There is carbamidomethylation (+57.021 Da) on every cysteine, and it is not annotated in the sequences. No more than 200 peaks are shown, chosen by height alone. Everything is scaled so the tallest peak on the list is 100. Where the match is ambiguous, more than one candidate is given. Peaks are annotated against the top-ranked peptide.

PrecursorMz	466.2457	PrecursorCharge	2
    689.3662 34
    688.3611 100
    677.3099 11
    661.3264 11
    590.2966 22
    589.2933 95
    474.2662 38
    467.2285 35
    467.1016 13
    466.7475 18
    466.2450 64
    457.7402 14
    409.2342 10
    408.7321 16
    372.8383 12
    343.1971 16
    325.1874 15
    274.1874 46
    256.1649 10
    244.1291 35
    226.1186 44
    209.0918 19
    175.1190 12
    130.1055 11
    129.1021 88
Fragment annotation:
- y1 +R, 175.1190
- y2 +V, 274.1874
- y4 +AE, 474.2662
- y5 +D, 589.2933
- y6 +V, 688.3611
- y7^2+ +K, 408.7321
- b2 +DK, 244.1291
- b3 +V, 343.1971
- b2-18, 226.1186
- b3-18, 325.1874
- precursor^2+, 466.2450
- y7^2+ M+1, 409.2342
- precursor^2+ M+1, 466.7475
- y5 M+1, 590.2966
- y6 M+1, 689.3662
Peptide call: DKVDAEVR (confidence 99%)
Modifications: none
Error: -0.2 ppm
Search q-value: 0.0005
Neutral mass: 930.477 Da
Order taken from the database: A5-E6

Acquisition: Recorded for this sample: material: biological traces on historical clothing; extract: SDS-PAGE single band, trypsin digest. Peptides were generated by digestion with trypsin. MS used: Orbitrap Astral.